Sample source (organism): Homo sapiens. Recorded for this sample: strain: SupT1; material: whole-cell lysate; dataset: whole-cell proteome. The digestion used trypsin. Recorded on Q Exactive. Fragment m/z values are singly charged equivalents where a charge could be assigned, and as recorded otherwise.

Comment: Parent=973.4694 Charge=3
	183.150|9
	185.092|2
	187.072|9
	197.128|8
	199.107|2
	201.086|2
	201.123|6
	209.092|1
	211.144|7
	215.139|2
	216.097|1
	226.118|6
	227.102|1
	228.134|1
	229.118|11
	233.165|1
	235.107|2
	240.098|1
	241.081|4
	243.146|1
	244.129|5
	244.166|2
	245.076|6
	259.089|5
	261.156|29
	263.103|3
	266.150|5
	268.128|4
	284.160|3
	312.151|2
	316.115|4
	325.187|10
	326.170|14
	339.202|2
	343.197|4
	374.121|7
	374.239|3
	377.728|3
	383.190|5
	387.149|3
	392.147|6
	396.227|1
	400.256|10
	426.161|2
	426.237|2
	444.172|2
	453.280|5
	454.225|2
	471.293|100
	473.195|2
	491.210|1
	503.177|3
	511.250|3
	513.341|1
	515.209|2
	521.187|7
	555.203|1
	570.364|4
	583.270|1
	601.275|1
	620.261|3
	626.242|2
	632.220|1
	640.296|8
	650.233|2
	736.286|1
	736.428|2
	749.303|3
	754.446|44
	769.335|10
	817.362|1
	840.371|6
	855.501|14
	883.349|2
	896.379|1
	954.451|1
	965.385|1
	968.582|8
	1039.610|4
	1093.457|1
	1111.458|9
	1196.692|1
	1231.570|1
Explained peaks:
| m/z | ion |
|---|---|
| 261.156 | y2 +NK |
| 374.239 | y3 +I |
| 471.293 | y4 +P |
| 570.364 | y5 +V |
| 754.446 | y7 +PS |
| 377.728 | y7^2 |
| 855.501 | y8 +T |
| 968.582 | y9 +L |
| 1039.610 | y10 +A |
| 229.118 | b2 +VE |
| 491.210 | b4 +FD |
| 620.261 | b5 +E |
| 749.303 | b6 +E |
| 896.379 | b7 +F |
| 1111.458 | b10 +SGA |
| 243.146 | y2-H2O |
| 244.129 | y2-NH3 |
| 453.280 | y4-H2O |
| 736.428 | y7-H2O |
| 473.195 | b4-H2O |
| 965.385 | b8-H2O |
| 1093.457 | b10-H2O |
| 201.123 | a2 |
| 183.150 | internal PI-CO |
| 185.092 | internal PS |
| 187.072 | internal EG |
| 197.128 | internal PV |
| 199.107 | internal TP |
| 201.086 | internal EA |
| 211.144 | internal PI |
| 215.139 | internal LT |
| 216.097 | internal SGA |
| 226.118 | internal GAP |
| 228.134 | internal IN |
| 235.107 | internal FS |
| 245.076 | internal DE |
| 263.103 | internal FD |
| 266.150 | internal PSV-H2O |
| 284.160 | internal PSV |
| 316.115 | internal GEE |
| 325.187 | internal PIN |
| 326.170 | internal PVE |
| 374.121 | internal DEE |
| 383.190 | internal PVEG |
| 387.149 | internal AGEE |
| 392.147 | internal EFD |
| 511.250 | internal PVEGAG |
| 521.187 | internal EFDE |
Interpretation: VEFDEEFSGAPVEGAGEEALTPSVPINK, confident
Molecular formula: C129H196N30O47 | Monoisotopic mass: 2917.3869 Da | Mass error: -0.2 ppm | Share of listed intensity explained: 81% | Protein: DNA topoisomerase 2-beta (TOP2B, Q02880) | Precursor neutral mass: 2917.386 Da | Residues the ladder does not order: V1-E2, F3-D4, S8-A10, P11-E18, P22-S23, N27-K28